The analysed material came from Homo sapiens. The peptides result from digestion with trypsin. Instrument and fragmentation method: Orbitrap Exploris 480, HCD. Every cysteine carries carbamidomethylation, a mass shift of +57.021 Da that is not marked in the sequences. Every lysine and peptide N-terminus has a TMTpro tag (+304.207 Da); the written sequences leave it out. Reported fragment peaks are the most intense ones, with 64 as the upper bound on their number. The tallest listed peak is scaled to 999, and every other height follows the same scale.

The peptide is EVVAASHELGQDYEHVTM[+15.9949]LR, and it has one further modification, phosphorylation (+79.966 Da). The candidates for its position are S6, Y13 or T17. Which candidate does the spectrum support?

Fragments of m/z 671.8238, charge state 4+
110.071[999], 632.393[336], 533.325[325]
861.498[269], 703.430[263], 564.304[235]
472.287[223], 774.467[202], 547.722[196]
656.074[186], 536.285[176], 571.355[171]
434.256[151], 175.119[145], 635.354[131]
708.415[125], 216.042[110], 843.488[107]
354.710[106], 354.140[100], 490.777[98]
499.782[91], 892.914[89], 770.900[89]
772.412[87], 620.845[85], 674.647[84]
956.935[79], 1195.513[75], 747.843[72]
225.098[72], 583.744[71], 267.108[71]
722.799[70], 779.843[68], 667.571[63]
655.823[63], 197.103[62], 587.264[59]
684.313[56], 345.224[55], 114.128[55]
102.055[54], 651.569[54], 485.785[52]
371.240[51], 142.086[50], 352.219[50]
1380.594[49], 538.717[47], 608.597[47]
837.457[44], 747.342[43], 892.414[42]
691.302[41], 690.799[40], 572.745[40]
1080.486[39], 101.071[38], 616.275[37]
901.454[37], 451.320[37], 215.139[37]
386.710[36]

EVVAASHELGQDY[+79.9663]EHVTM[+15.9949]LR, with Y13 as the site. The ion evidence from y_4+ at 536.285, y_5+ at 635.354 and y_6+ at 772.412 matches a modified Y13 and not a modification on T17. The assignment to Y13 agrees with b_7++ at 499.782, b_8++ at 564.304 and b_6+ at 861.498, while the assignment to S6 does not.

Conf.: 99%
What each peak is:
m/z 101.071: immonium Q
m/z 102.055: immonium E
m/z 110.071: immonium H
m/z 175.119: y_1+
m/z 197.103: int. SH-CO
m/z 216.042: immonium Y(ph)
m/z 225.098: int. SH
m/z 267.108: int. HE
m/z 354.140: int. SHE
m/z 354.710: y_6-CH4SO++
m/z 371.240: y_3-CH4SO+
m/z 386.710: y_6++
m/z 434.256: b_1+
m/z 472.287: y_4-CH4SO+
m/z 490.777: b_7-H2O++
m/z 499.782: b_7++
m/z 533.325: b_2+
m/z 536.285: y_4+
m/z 564.304: b_8++
m/z 571.355: y_5-CH4SO+
m/z 572.745: y_8++
m/z 608.597: y_14+++
m/z 620.845: b_9++
m/z 632.393: b_3+
m/z 635.354: y_5+
m/z 655.823: precursor-CH4SO++++
m/z 656.074: precursor-CH4SO++++ isotope
m/z 667.571: precursor-NH3++++
m/z 690.799: y_11-CH4SO++
m/z 691.302: y_11-CH4SO++ isotope
m/z 703.430: b_4+
m/z 708.415: y_6-CH4SO+
m/z 722.799: y_11++
m/z 770.900: b_12++
m/z 772.412: y_6+
m/z 774.467: b_5+
m/z 837.457: y_7-CH4SO+
m/z 843.488: b_6-H2O+
m/z 861.498: b_6+
m/z 892.414: b_13++
m/z 892.914: b_13++ isotope
m/z 901.454: y_7+
m/z 956.935: b_14++
m/z 1080.486: y_8-CH4SO+
m/z 1195.513: y_9-CH4SO+
m/z 1380.594: y_11-CH4SO+